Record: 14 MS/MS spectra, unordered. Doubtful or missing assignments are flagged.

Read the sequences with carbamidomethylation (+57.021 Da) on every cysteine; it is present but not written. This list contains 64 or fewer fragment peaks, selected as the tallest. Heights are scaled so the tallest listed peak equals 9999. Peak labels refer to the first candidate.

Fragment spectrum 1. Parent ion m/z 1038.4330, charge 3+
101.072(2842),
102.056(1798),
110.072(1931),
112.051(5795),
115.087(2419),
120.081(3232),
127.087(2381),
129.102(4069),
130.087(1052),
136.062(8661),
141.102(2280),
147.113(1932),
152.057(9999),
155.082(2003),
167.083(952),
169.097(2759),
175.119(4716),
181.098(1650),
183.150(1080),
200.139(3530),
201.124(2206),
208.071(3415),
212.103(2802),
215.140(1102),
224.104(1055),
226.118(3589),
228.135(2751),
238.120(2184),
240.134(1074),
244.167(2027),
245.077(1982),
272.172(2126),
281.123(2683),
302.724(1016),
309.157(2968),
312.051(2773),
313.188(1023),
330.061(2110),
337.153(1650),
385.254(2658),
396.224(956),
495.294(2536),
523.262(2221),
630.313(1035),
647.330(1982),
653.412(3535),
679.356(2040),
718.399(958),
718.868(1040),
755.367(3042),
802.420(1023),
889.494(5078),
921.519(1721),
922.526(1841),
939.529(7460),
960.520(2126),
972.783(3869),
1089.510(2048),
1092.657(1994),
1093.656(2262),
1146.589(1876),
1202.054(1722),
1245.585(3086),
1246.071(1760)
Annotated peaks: none
Potential peptides: no reliable match

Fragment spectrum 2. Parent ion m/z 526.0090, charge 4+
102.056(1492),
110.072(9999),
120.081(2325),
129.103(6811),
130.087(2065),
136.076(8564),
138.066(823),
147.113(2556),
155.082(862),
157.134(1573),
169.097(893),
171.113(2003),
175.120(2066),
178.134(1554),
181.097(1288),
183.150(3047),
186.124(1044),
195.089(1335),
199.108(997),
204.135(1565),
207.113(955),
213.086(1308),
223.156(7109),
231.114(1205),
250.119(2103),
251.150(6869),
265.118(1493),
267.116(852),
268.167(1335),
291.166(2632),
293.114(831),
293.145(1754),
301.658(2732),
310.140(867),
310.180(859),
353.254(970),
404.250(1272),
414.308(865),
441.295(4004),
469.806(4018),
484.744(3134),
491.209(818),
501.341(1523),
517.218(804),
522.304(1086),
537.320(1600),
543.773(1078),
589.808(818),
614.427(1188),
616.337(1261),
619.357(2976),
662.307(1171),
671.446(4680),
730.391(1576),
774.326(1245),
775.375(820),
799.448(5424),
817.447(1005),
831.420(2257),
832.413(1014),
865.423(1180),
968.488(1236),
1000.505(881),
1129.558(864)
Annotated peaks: 147.113 is y1 +K; 204.135 is y2 +G; 291.166 is y3 +S; 404.250 is y4 +I; 616.337 is y6 +PD; 831.420 is y9 +GSA; 968.488 is y10 +H; 484.744 is y10++; 589.808 is y12++ +PI; 186.124 is b2 +GK; 517.218 is b5 +CNG; 129.103 is y1-H2O; 130.087 is y1-NH3; 169.097 is b2-NH3; 102.056 is E immonium; 110.072 is H immonium; 136.076 is Y immonium
Potential peptides: {"GKCNGIYEPIHGSAPDISGK with an M+1 precursor": "highly likely", "GKCN[Deamidated]GIYEPIHGSAPDISGK": "less likely"}
A deamidated peptide is hard to tell from a heavier isotope of the unmodified one.
Molecular formula: C90H142N26O30S; Calculated mass: 2099.0106 Da; Cleavages seen: 10 of 19; Protein: 3-isopropylmalate dehydrogenase (leu-1, P34738)

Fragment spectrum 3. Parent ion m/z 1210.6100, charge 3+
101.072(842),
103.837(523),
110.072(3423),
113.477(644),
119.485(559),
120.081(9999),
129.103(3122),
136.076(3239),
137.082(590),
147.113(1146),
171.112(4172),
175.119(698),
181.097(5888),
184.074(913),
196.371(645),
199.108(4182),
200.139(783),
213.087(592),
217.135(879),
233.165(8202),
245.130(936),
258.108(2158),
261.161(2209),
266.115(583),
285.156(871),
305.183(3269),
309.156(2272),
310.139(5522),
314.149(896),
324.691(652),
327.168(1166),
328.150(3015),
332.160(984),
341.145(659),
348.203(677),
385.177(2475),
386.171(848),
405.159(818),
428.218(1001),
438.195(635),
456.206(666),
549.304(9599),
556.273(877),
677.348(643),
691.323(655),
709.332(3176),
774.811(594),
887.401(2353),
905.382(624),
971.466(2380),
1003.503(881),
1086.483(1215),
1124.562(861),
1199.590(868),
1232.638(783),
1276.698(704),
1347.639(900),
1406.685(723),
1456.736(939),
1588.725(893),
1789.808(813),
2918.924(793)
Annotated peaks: 147.113 is y1 +K; 305.183 is y3 +SA; 549.304 is y5 +PF; 709.332 is y6 +C; 971.466 is y8 +YV; 1086.483 is y9 +D; 1199.590 is y10 +L; 261.161 is b2 +FI; 129.103 is y1-H2O; 200.139 is y2-H2O; 691.323 is y6-H2O; 233.165 is a2; 171.112 is int PT-CO; 181.097 is int PT-H2O; 199.108 is int PT; 217.135 is int FP-CO; 245.130 is int FP; 258.108 is int EGA; 309.156 is int PTQ-H2O; 310.139 is int PTE-H2O; 314.149 is int SFP-H2O; 327.168 is int PTQ; 328.150 is int PTE; 332.160 is int SFP; 348.203 is int PLH; 405.159 is int CPF; 456.206 is int PTEGA; 101.072 is Q immonium; 110.072 is H immonium; 120.081 is F immonium; 136.076 is Y immonium
Potential peptides: {"FIPTEGAGASSFPTQPLHTVEIFLDYVCPFSAK with an M+3 precursor": "highly likely"}
Molecular formula: C169H248N38O49S; Calculated mass: 3625.7803 Da; Cleavages seen: 8 of 32; Protein: Thioredoxin-like fold domain-containing protein (NCU02547, V5IQS2)

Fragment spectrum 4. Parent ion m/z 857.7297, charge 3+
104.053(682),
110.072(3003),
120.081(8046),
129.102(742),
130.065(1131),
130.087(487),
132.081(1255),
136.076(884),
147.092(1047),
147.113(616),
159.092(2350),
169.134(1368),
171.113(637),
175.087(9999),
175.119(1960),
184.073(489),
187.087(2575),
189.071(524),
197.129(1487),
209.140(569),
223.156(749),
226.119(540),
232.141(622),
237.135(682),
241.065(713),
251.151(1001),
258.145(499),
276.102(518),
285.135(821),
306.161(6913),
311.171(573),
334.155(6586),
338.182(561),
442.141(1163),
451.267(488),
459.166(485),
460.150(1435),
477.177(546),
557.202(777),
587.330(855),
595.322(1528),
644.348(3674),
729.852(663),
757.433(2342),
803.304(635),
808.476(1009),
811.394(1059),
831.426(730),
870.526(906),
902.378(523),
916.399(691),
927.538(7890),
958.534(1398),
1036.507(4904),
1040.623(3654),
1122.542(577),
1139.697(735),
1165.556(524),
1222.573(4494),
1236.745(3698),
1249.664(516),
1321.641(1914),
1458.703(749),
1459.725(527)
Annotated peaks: 175.119 is y1 +R; 338.182 is y2 +Y; 451.267 is y3 +L; 595.322 is y5 +GS; 811.394 is y7 +SE; 1036.507 is y9 +PQ; 1165.556 is y10 +E; 1222.573 is y11 +G; 1321.641 is y12 +V; 1458.703 is y13 +H; 729.852 is y13++; 334.155 is b2 +FW; 306.161 is a2; 171.113 is int LG; 209.140 is int HV-CO; 226.119 is int PQ; 237.135 is int HV; 258.145 is int GSL; 285.135 is int FH; 104.053 is M immonium; 110.072 is H immonium; 120.081 is F immonium; 136.076 is Y immonium; 159.092 is W immonium
Potential peptides: {"FWLGTMNDFHVGEPQSEGSLYR with an M+1 precursor": "highly likely", "FWLGTMN[Deamidated]DFHVGEPQSEGSLYR": "less likely"}
A deamidated peptide is hard to tell from a heavier isotope of the unmodified one.
Molecular formula: C116H164N30O35S; Calculated mass: 2569.1696 Da; Cleavages seen: 11 of 21; Protein: Calcium homeostasis protein Regucalcin (NCU00326, U9WGW9)

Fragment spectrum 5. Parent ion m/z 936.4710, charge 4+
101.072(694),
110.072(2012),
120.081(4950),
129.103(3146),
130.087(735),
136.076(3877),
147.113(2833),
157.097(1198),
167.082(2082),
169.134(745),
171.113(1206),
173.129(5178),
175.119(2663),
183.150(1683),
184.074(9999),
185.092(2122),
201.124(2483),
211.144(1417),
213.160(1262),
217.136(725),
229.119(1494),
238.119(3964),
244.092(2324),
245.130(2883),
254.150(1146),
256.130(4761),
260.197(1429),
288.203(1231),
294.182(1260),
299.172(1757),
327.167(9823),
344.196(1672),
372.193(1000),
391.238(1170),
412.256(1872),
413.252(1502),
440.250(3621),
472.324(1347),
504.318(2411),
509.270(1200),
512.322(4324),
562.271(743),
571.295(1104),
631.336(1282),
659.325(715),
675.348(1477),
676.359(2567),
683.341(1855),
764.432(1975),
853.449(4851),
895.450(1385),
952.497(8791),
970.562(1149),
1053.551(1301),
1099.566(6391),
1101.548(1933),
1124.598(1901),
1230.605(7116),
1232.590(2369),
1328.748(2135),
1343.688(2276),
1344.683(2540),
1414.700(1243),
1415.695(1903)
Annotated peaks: 147.113 is y1 +K; 260.197 is y2 +L; 391.238 is y3 +M; 683.341 is y5 +YE; 853.449 is y7 +GL; 1053.551 is y9 +TV; 1124.598 is y10 +A; 413.252 is b4; 512.322 is b5 +V; 412.256 is b8++ +PLT; 970.562 is b9 +F; 129.103 is y1-H2O; 130.087 is y1-NH3; 120.081 is b2-H2O++; 244.092 is int DAG; 101.072 is Q immonium; 136.076 is Y immonium
Potential peptides: {"KQGVVPLTFANEQDYDLIDAGDEVATVGLYEMLK with an M+1 precursor": "more likely than not", "KQGVVPLTFAN[Deamidated]EQDYDLIDAGDEVATVGLYEMLK": "less likely"}
A deamidated peptide is hard to tell from a heavier isotope of the unmodified one.
Protein: Aconitate hydratase, mitochondrial (NCU04280, Q1K789)

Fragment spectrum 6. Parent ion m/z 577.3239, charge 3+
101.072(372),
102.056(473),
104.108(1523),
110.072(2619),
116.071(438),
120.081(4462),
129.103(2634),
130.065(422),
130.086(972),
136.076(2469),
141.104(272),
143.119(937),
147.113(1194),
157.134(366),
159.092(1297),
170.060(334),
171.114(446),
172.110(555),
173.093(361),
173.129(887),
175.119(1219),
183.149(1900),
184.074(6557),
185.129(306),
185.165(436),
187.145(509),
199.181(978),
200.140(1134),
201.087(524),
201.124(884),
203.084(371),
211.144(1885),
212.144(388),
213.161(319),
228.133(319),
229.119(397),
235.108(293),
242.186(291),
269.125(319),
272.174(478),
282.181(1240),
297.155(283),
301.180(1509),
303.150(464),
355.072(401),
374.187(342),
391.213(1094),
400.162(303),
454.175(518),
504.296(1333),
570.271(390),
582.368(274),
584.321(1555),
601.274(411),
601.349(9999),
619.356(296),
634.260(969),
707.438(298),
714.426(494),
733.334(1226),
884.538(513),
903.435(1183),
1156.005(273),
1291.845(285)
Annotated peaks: 391.213 is y3 +AMR[Methyl]; 504.296 is y4 +L; 601.349 is y5 +P; 301.180 is y5++; 714.426 is y6 +L; 884.538 is y8 +GL; 634.260 is b6; 733.334 is b7 +V; 903.435 is b9 +LG; 172.110 is y1-NH3; 303.150 is y2-NH3; 374.187 is y3-NH3; 584.321 is y5-NH3; 269.125 is int PNG; 282.181 is int PLA; 400.162 is int PNGM; 570.271 is int PNGMAV; 136.076 is Y immonium
Potential peptides: {"YPNGMAVLGLLPLAMR[Methyl]": "more likely than not"}

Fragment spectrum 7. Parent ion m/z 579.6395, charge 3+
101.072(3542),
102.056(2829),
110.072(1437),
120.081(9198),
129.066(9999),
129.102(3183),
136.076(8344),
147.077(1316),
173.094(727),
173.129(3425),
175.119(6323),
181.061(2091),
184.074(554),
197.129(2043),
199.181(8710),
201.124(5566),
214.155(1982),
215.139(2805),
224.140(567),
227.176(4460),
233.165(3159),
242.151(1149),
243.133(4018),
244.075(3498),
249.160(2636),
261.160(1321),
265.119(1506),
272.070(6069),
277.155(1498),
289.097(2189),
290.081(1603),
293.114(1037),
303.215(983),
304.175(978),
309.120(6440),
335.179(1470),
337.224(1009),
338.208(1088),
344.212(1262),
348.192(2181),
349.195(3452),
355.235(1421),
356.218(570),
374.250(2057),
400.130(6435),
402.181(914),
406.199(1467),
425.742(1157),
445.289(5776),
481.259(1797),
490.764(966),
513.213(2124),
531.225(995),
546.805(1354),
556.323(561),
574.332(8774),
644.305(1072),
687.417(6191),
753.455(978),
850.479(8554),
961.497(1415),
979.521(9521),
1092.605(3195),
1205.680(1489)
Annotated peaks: 175.119 is y1 +R; 303.215 is y2 +K; 374.250 is y3 +A; 445.289 is y4 +A; 574.332 is y5 +E; 687.417 is y6 +L; 344.212 is y6++; 850.479 is y7 +Y; 425.742 is y7++; 979.521 is y8 +E; 1092.605 is y9 +I; 546.805 is y9++; 1205.680 is y10 +L; 290.081 is b2 +EC; 531.225 is b4 +QL; 644.305 is b5 +L; 556.323 is y5-H2O; 961.497 is y8-H2O; 481.259 is y8-H2O++; 272.070 is b2-H2O; 400.130 is b3-H2O; 513.213 is b4-H2O; 102.056 is a1; 199.181 is int LL-CO; 214.155 is int QL-CO; 215.139 is int IE-CO; 227.176 is int LL; 242.151 is int QL; 243.133 is int IE; 249.160 is int YL-CO; 265.119 is int EY-CO; 277.155 is int YL; 289.097 is int CQ; 293.114 is int EY; 338.208 is int LIE-H2O; 355.235 is int QLL; 356.218 is int LIE; 402.181 is int CQL; 406.199 is int IEY; 101.072 is Q immonium; 136.076 is Y immonium
Potential peptides: {"ECQLLIEYLEAAKR with an M+1 precursor": "almost certain"}
Molecular formula: C76H126N20O24S; Calculated mass: 1734.8975 Da; Cleavages seen: 11 of 13; Protein: Aspartokinase (NCU04118, Q1K7N1)

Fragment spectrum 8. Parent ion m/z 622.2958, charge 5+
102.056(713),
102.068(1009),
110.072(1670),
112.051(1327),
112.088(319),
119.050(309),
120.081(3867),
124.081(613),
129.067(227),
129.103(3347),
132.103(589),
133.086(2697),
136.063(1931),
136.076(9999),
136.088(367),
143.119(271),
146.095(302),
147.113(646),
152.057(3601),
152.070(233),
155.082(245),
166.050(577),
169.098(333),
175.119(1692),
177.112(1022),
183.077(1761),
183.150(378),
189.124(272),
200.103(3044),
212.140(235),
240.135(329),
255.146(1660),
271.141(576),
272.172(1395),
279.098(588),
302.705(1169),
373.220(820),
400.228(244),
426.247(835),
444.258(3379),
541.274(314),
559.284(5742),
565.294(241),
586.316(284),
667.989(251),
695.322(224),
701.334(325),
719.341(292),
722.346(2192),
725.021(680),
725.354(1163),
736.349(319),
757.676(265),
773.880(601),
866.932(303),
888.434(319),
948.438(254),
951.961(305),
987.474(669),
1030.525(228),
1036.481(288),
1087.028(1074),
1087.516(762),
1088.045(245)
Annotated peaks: 175.119 is y1 +R; 272.172 is y2 +P; 373.220 is y3 +T; 444.258 is y4 +A; 559.284 is y5 +D; 722.346 is y6 +Y; 200.103 is b2 +AQ; 271.141 is b3 +A; 757.676 is b20+++; 255.146 is y2-NH3; 426.247 is y4-H2O; 541.274 is y5-H2O; 183.077 is b2-NH3; 1087.028 is b20-H3PO4++; 279.098 is int YD; 102.056 is E immonium; 110.072 is H immonium; 112.088 is R-NH3 immonium; 136.076 is Y immonium
Potential peptides: {"AQAQEVHVHRS[Phospho]PDRHVGDGNIYDATPR with an M+2 precursor": "highly likely"}
Molecular formula: C127H198N45O45P; Calculated mass: 3104.4326 Da; Cleavages seen: 9 of 26; Protein: Uncharacterized protein (NCU01910, Q7SH96)

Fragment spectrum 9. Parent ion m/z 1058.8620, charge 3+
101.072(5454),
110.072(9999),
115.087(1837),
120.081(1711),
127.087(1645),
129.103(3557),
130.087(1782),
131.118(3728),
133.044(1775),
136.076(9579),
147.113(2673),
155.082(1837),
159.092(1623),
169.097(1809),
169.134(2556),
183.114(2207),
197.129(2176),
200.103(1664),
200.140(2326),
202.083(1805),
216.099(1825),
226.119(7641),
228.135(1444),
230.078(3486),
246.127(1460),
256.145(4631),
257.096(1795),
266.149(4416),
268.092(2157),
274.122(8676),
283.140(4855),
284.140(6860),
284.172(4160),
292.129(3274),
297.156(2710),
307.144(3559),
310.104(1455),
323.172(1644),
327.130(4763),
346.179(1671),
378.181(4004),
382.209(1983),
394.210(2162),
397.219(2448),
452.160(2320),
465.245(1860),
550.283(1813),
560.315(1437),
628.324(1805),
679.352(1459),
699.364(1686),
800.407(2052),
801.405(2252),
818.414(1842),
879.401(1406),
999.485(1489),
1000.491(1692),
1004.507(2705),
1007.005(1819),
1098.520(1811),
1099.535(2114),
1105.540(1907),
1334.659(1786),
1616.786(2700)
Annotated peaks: 147.113 is y1 +K; 284.172 is y2 +H; 560.315 is y4 +YI; 818.414 is y6 +EE; 1004.507 is y8 +SV; 1105.540 is y9 +T; 1334.659 is y11 +TQ; 1616.786 is y14 +GPQ; 1007.005 is y17++ +PWL; 274.122 is b2 +LC; 879.401 is b7; 129.103 is y1-H2O; 130.087 is y1-NH3; 246.127 is a2; 283.140 is int GPQ; 323.172 is int PQP; 382.209 is int QVGP; 452.160 is int CYQ; 679.352 is int PQPWLG; 101.072 is Q immonium; 110.072 is H immonium; 133.044 is C(cam) immonium; 136.076 is Y immonium; 159.092 is W immonium
Potential peptides: {"LCYQSQVGPQPWLGPQTQTSVEEYIHK with an M+1 precursor": "highly likely"}
Molecular formula: C142H213N37O44S; Calculated mass: 3172.5288 Da; Cleavages seen: 11 of 26; Protein: Ferrochelatase (NCU08291, Q7SA94)

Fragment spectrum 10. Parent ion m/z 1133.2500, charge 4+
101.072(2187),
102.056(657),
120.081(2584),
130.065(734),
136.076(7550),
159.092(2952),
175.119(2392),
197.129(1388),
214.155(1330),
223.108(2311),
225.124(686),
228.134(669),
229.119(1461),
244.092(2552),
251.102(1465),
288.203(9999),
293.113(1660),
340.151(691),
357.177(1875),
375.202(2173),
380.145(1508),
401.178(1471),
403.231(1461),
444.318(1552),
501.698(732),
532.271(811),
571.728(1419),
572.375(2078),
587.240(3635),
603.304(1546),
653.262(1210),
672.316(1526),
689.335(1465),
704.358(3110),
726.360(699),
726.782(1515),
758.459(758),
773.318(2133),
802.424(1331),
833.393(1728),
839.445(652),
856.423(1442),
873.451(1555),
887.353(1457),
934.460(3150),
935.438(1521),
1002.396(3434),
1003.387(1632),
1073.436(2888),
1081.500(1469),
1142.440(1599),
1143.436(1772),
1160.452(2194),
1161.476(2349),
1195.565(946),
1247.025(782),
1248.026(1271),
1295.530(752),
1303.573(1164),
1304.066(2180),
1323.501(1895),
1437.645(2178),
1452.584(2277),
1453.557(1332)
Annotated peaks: 175.119 is y1 +R; 288.203 is y2 +I; 403.231 is y3 +D; 532.271 is y4 +E; 603.304 is y5 +A; 704.358 is y6 +T; 833.393 is y7 +E; 934.460 is y8 +T; 1081.500 is y9 +F; 1195.565 is y10 +N; 1437.645 is y13 +GGQ; 1247.025 is y22++; 1303.573 is y23++ +I; 401.178 is b3 +RED; 587.240 is b5 +GE; 773.318 is b6 +W; 887.353 is b7 +N; 1002.396 is b8 +D; 501.698 is b8++; 1073.436 is b9 +A; 1160.452 is b10 +S; 1323.501 is b11 +Y; 1452.584 is b12 +E; 726.782 is b12++; 1142.440 is b10-H2O; 1143.436 is b10-NH3; 571.728 is b10-H2O++; 653.262 is b11-H2O++; 1295.530 is a11; 223.108 is int SY-CO; 229.119 is int LD; 244.092 is int DQ; 251.102 is int SY; 293.113 is int YE; 357.177 is int LDQ; 380.145 is int SYE; 101.072 is Q immonium; 102.056 is E immonium; 120.081 is F immonium; 136.076 is Y immonium; 159.092 is W immonium; 1304.066 is y23++ isotope
Potential peptides: {"REDGEWNDASYELDQIIGNNDGHFQWGGQNFTETAEDIR with an M+3 precursor": "more likely than not", "REDGEWNDASYELDQIIGN[Deamidated]NDGHFQWGGQNFTETAEDIR with an M+2 precursor": "less likely", "REDGEWNDASYELDQIIGNN[Deamidated]DGHFQWGGQNFTETAEDIR with an M+2 precursor": "less likely", "REDGEWNDASYELDQ[Deamidated]IIGNNDGHFQWGGQNFTETAEDIR with an M+2 precursor": "less likely"}
A deamidated peptide is hard to tell from a heavier isotope of the unmodified one.
Protein: Cyanovirin-N homolog (NCU05495, Q7S6U4)

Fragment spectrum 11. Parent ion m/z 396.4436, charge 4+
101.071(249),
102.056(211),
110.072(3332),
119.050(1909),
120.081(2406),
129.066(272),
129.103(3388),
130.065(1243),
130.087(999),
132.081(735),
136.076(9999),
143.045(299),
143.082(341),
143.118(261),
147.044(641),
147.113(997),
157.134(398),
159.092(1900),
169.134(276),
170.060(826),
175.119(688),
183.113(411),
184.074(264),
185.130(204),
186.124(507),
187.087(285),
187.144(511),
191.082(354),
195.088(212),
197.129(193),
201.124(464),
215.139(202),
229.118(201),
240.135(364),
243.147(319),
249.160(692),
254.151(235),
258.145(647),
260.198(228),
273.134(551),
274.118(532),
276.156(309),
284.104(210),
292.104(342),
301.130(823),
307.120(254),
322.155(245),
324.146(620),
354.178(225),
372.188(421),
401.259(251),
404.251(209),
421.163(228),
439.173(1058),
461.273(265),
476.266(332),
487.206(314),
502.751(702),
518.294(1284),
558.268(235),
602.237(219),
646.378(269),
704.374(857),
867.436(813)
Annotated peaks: 147.113 is y1 +K; 276.156 is y2 +E; 404.251 is y3 +K; 461.273 is y4 +G; 518.294 is y5 +G; 704.374 is y6 +W; 867.436 is y7 +Y; 502.751 is y8++ +H; 129.103 is y1-H2O; 130.087 is y1-NH3; 258.145 is y2-H2O; 249.160 is a2; 186.124 is int GK; 201.124 is int LD-CO; 229.118 is int LD; 243.147 is int GGK; 273.134 is int HY-CO; 301.130 is int HY; 324.146 is int WH; 372.188 is int GGKE; 439.173 is int DWH; 487.206 is int WHY; 602.237 is int DWHY; 102.056 is E immonium; 110.072 is H immonium; 136.076 is Y immonium; 159.092 is W immonium
Potential peptides: {"YLDWHYWGGKEK with an M+1 precursor": "almost certain"}
Molecular formula: C77H100N18O19; Calculated mass: 1580.7412 Da; Cleavages seen: 8 of 11; Protein: Mitochondrial pyruvate carrier (NCU08794, Q7RWX0)

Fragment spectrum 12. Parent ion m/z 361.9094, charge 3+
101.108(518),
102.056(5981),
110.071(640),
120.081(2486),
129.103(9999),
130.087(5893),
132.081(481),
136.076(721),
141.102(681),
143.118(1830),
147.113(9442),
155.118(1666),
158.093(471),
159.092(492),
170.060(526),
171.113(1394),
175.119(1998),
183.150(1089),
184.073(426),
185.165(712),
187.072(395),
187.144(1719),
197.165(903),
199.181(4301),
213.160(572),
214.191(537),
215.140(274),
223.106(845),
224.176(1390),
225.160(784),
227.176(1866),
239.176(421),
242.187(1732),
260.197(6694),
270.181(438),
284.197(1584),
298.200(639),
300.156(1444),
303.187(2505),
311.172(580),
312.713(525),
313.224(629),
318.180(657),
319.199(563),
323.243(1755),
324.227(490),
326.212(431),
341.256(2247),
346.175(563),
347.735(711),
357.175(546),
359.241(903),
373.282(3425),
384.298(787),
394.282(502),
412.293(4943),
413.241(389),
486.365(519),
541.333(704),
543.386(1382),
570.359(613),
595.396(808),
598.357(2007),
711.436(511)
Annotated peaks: none
Potential peptides: no peptide assigned

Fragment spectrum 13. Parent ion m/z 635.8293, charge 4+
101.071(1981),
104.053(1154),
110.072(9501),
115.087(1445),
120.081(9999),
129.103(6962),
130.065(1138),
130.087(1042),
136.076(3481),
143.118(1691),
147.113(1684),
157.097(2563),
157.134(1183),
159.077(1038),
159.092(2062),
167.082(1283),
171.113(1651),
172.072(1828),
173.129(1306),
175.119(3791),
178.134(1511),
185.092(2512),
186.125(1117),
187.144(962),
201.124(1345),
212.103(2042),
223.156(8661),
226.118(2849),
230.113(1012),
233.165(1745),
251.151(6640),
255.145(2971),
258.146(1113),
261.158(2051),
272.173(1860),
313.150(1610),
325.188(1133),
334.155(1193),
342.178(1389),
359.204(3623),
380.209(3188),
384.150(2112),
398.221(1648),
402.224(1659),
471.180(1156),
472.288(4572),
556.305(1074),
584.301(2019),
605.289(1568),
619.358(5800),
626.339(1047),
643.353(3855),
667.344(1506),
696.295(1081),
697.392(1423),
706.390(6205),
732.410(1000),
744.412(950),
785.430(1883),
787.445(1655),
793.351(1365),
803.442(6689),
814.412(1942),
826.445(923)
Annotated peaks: 175.119 is y1 +R; 272.173 is y2 +P; 359.204 is y3 +S; 472.288 is y4 +L; 619.358 is y5 +F; 706.390 is y6 +S; 803.442 is y7 +P; 402.224 is y7++; 251.151 is b2 +HI; 398.221 is b3 +F; 584.301 is b4 +W; 697.392 is b5 +L; 255.145 is y2-NH3; 342.178 is y3-NH3; 785.430 is y7-H2O; 380.209 is b3-H2O; 223.156 is a2; 556.305 is a4; 157.097 is int SP-CO; 167.082 is int SP-H2O; 172.072 is int NG; 173.129 is int LS-CO; 185.092 is int SP; 201.124 is int LS; 212.103 is int PN; 226.118 is int PQ; 233.165 is int IF-CO; 261.158 is int IF; 313.150 is int PQS; 334.155 is int FW; 384.150 is int PNGD; 101.071 is Q immonium; 110.072 is H immonium; 120.081 is F immonium; 159.092 is W immonium
Potential peptides: {"HIFWLQSKPQSPNGDPSFLSPR with an M+2 precursor": "about even", "HIFWLQSKPQSPN[Deamidated]GDPSFLSPR with an M+1 precursor": "less likely"}
A deamidated peptide is hard to tell from a heavier isotope of the unmodified one.
Protein: Pru domain-containing protein (NCU02634, V5IQU7)

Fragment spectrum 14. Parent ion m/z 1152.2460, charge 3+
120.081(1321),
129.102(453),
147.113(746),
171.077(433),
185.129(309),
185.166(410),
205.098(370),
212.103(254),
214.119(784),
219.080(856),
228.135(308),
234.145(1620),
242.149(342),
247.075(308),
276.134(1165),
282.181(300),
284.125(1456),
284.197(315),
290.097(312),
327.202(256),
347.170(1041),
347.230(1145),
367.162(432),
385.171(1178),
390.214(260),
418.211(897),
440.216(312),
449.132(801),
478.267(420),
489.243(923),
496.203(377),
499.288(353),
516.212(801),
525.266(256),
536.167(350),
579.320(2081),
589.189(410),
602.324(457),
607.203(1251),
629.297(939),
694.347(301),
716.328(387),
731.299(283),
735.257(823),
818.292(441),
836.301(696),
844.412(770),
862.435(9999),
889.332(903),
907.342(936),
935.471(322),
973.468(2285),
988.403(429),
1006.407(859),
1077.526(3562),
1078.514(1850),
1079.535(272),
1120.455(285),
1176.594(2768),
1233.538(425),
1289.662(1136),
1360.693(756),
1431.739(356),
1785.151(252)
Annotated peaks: 147.113 is y1 +K; 234.145 is y2 +S; 347.230 is y3 +L; 478.267 is y4 +M; 579.320 is y5 +T; 694.347 is y6 +D; 247.075 is b2 +DM; 449.132 is b4 +SD; 536.167 is b5 +S; 607.203 is b6 +A; 735.257 is b7 +Q; 836.301 is b8 +T; 907.342 is b9 +A; 1006.407 is b10 +V; 1120.455 is b11 +N; 1233.538 is b12 +L; 129.102 is y1-H2O; 589.189 is b6-H2O; 818.292 is b8-H2O; 889.332 is b9-H2O; 988.403 is b10-H2O; 219.080 is a2; 214.119 is int AAA; 242.149 is int IAG; 276.134 is int AGF; 284.197 is int GLI; 290.097 is int SDS; 327.202 is int VNL; 347.170 is int AGFA; 120.081 is F immonium
Potential peptides: {"DMSDSAQTAVNLGSGLIAGFAAAIVSQP[Oxidation]ADTMLSK with an M+1 precursor": "highly likely"}
Molecular formula: C146H241N39O53S2; Calculated mass: 3452.6803 Da; Cleavages seen: 16 of 34; Protein: Mitochondrial phosphate carrier protein (NCU05390, Q1K8S4)

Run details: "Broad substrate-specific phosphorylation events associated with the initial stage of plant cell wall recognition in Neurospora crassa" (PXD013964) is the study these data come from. The sample comes from Neurospora crassa. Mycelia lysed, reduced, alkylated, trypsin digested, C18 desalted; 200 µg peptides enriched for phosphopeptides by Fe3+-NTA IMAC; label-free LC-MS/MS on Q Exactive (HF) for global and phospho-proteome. Digest: trypsin.